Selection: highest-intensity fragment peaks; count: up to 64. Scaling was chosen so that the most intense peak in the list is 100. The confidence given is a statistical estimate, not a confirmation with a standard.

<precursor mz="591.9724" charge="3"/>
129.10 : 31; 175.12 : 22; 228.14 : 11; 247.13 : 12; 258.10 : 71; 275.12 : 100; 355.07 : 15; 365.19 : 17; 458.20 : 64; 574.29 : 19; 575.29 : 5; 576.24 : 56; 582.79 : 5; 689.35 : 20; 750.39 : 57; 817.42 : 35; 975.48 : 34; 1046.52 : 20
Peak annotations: 175.12 y1 +R, 689.35 y6, 817.42 y8 +GA, 975.48 y10 +GT, 1046.52 y11 +A, 750.39 y15++, 275.12 b2 +HH, 247.13 a2
Peptide matches:
- HHPDKLAGTGASEAQVR | 90%
Mods: none
Cleavages seen: 6 of 16
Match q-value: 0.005
Protein's organism: Pseudomonas putida
Observed mass: 1772.895 Da

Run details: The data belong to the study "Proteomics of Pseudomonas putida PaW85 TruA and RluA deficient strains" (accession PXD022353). The sample material stems from Pseudomonas putida KT2440. Conditions of this sample: strain: PaW85 (KT2440 isogenic); material: whole cells; genotype: truA deletion; medium: M9 glucose + casamino acids; time: mid-log phase. The digesting enzyme was trypsin. Run on LTQ Orbitrap XL.